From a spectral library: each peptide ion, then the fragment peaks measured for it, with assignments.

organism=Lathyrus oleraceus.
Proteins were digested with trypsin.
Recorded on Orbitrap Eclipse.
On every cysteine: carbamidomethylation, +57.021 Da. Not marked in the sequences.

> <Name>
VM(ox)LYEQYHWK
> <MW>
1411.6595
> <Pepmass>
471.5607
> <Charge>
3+
102.055 = 7 immonium E
110.071 = 20 immonium H
120.081 = 23
129.102 = 25 y1-H2O
130.086 = 11 y1-NH3
136.075 = 100 immonium Y
141.102 = 7
147.113 = 15 y1
155.118 = 8
159.092 = 9 immonium W
166.086 = 95
169.134 = 16
175.119 = 14
183.113 = 16 b2-CH4SO
183.149 = 8
197.129 = 10
230.085 = 6
233.132 = 29 internal-M(ox)L-CO
247.111 = 23 b2
249.161 = 55 internal-LY-CO
261.127 = 7 internal-M(ox)L
265.119 = 9 internal-YE-CO
277.156 = 10 internal-LY
287.139 = 6
293.115 = 8 internal-YE
296.152 = 9 internal-HW-CO
301.131 = 9 internal-YH
316.168 = 6 y2-NH3
324.147 = 12 internal-HW
333.194 = 35 y2
360.196 = 16 b3
412.163 = 6
421.176 = 6 internal-YEQ
424.192 = 9 internal-M(ox)LY
429.189 = 5 internal-QYH
435.762 = 17
450.231 = 19 p-CH4SO^3+
487.210 = 7 internal-YHW
509.236 = 6
527.247 = 17 y7^2+
558.235 = 6 internal-EQYH
583.789 = 10 y8^2+
588.784 = 9
616.793 = 8
625.308 = 10 y9-CH4SO^2+
633.319 = 20 y4
634.871 = 5
657.310 = 6 y9^2+
659.379 = 7
660.377 = 12
665.366 = 21
693.302 = 7
721.300 = 9
743.372 = 6
744.340 = 14
761.379 = 21 y5
773.464 = 12
855.388 = 6
872.409 = 10 y6-H2O
873.392 = 7 y6-NH3
890.423 = 44 y6
907.375 = 5
1053.488 = 39 y7
1176.559 = 6
$$$$
Confidence: 99%

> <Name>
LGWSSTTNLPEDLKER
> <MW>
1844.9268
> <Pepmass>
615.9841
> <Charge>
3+
129.102 = 3
130.065 = 6
132.081 = 4
136.076 = 4
143.118 = 3 a2
159.092 = 47 immonium W
171.113 = 4 b2
175.119 = 6 y1
187.087 = 4
200.140 = 4
207.113 = 3
216.098 = 3 internal-TN
216.114 = 3 internal-GW-CO
244.109 = 7 internal-GW
246.126 = 3 internal-WS-CO
257.093 = 2
258.109 = 2
274.119 = 2 internal-WS
304.163 = 3 y2
317.146 = 2 internal-TTN
342.132 = 2 internal-PED
357.193 = 4 b3
359.158 = 3
432.258 = 4 y3
443.737 = 15 y7^2+
473.204 = 2
500.277 = 3 y8^2+
517.265 = 3
545.342 = 10 y4
553.942 = 2
557.301 = 2 y9^2+
569.267 = 2
585.337 = 6
604.297 = 5
607.824 = 5 y10^2+
658.349 = 4 y11^2+
660.368 = 7 y5
693.351 = 2 y12-NH3^2+
701.865 = 6 y12^2+
702.366 = 8 y12^2+ M+1
727.371 = 2
727.870 = 3
736.874 = 4 y13-NH3^2+
745.380 = 13 y13^2+
745.883 = 17 y13^2+ M+1
747.399 = 3
789.413 = 7 y6
830.390 = 2
838.424 = 2 y14^2+
838.922 = 4 y14^2+ M+1
847.408 = 3
849.421 = 2
858.425 = 2 y15-NH3^2+
866.931 = 5 y15^2+
867.433 = 12
868.452 = 2 y7-H2O
869.444 = 4 y7-NH3
886.464 = 100 y7
999.548 = 11 y8
1004.473 = 2
1096.567 = 2 y9-NH3
1113.591 = 10 y9
1214.639 = 6 y10
1316.687 = 2
$$$$
Confidence: 99%

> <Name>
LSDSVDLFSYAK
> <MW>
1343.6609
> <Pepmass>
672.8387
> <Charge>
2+
120.081 = 5 immonium F
125.107 = 6
129.102 = 8 y1-H2O
130.086 = 5 y1-NH3
136.076 = 3 immonium Y
147.113 = 7 y1
155.117 = 7
159.113 = 4
173.128 = 41 a2
175.071 = 5 internal-SD-CO
181.523 = 4
183.113 = 6 b2-H2O
185.165 = 3
200.139 = 3 y2-H2O
201.123 = 31 b2
203.066 = 10 internal-SD
213.161 = 2
218.150 = 14 y2
229.117 = 3 internal-DL
255.170 = 2
272.088 = 9 internal-SDS-H2O
284.125 = 8 internal-DSV-H2O
290.098 = 9 internal-SDS
298.140 = 14 b3-H2O
302.134 = 6 internal-DSV
316.151 = 12 b3
343.161 = 6
370.195 = 3
371.156 = 9
376.188 = 5 internal-DLF
381.213 = 18 y3
385.172 = 14 b4-H2O
389.166 = 4 internal-SDSV
397.208 = 3
403.183 = 12 b4
417.161 = 4 internal-DSVD
445.211 = 4
456.244 = 6
463.217 = 3 internal-DLFS
468.246 = 31 y4
474.256 = 6 a5
484.239 = 4 b5-H2O
502.255 = 4 b5
504.195 = 4
512.238 = 4
530.243 = 3
562.273 = 3
599.270 = 5 b6-H2O
608.272 = 6
615.314 = 36 y5
617.276 = 6 b6
677.318 = 2
701.390 = 3
728.397 = 35 y6
746.330 = 3
843.424 = 100 y7
942.492 = 41 y8
968.424 = 2
1029.524 = 43 y9
1126.544 = 5 y10-H2O
1144.550 = 57 y10
1213.568 = 8 y11-H2O
1231.581 = 47 y11
1241.565 = 4
$$$$
Confidence: 99%

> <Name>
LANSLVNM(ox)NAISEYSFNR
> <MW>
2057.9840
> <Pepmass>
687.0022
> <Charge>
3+
120.080 = 9 immonium F
129.101 = 7
136.075 = 16 immonium Y
157.132 = 10 a2
173.128 = 7
175.118 = 13 y1
185.127 = 6 b2
187.143 = 8
189.086 = 5
201.122 = 9
215.138 = 5
262.084 = 8
304.161 = 5
344.143 = 6
376.126 = 6 internal-NM(ox)N
436.230 = 6 y3
447.164 = 9 internal-NM(ox)NA
451.194 = 6
477.241 = 8
499.282 = 5 b5
514.257 = 5
523.260 = 21 y4
546.235 = 7
572.259 = 5
576.306 = 9
597.295 = 8
598.350 = 5 b6
605.801 = 7
614.258 = 10
615.306 = 23
628.240 = 6
670.328 = 6
685.330 = 5
689.392 = 9
700.386 = 5
728.389 = 14
797.401 = 11
802.472 = 14
815.372 = 18 y6
816.351 = 10
859.423 = 6 b8
860.401 = 5
867.360 = 7
874.452 = 5
882.439 = 6
883.445 = 9
884.434 = 22
885.421 = 12
902.402 = 100 y7
931.361 = 8
973.462 = 6 b9
980.391 = 7
981.404 = 13
987.537 = 7
1015.483 = 38 y8
1027.460 = 5
1043.384 = 6
1044.523 = 5 b10
1045.403 = 14
1046.496 = 11
1145.599 = 5
1159.591 = 7
1244.600 = 6 b12
1245.581 = 6
$$$$
Confidence: 99%

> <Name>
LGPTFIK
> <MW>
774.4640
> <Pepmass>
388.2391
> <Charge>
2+
72.081 = 1
84.044 = 3
84.080 = 13 immonium K-NH3
86.096 = 100 immonium L/I
89.059 = 3
116.070 = 1
120.081 = 9 immonium F
127.086 = 6 internal-GP-CO
129.102 = 18 y1-H2O
130.086 = 13 y1-NH3
133.085 = 2
136.075 = 3
143.118 = 14 a2
147.113 = 22 y1
155.081 = 4 internal-GP
171.113 = 19 b2
175.119 = 5
181.097 = 9 internal-PT-H2O
199.107 = 7 internal-PT
216.135 = 2
221.128 = 6 internal-TF-CO
231.113 = 2 internal-TF-H2O
233.165 = 6 internal-FI-CO
238.119 = 9 internal-GPT-H2O
242.186 = 2 y2-H2O
249.123 = 6 internal-TF
256.129 = 9 internal-GPT
260.197 = 17 y2
261.159 = 2 internal-FI
294.182 = 1 y5-H2O^2+
303.186 = 34 y5^2+
322.691 = 1 y6-H2O^2+
328.165 = 19 internal-PTF-H2O
331.177 = 1
340.165 = 1
346.176 = 20 internal-PTF
351.203 = 2 b4-H2O
357.192 = 6
358.176 = 2
359.171 = 2
362.207 = 1 internal-TFI
375.202 = 9
385.187 = 13
403.197 = 12 internal-GPTF
407.265 = 20 y3
431.265 = 8
453.249 = 2
459.259 = 5 internal-PTFI
470.274 = 2
471.260 = 2
477.270 = 1
488.286 = 13 a5
490.302 = 3 y4-H2O
498.271 = 8 b5-H2O
508.312 = 26 y4
516.282 = 6 b5
518.297 = 4
587.353 = 2 y5-H2O
605.365 = 23 y5
644.375 = 4 y6-H2O
662.385 = 52 y6
$$$$
Confidence: 99%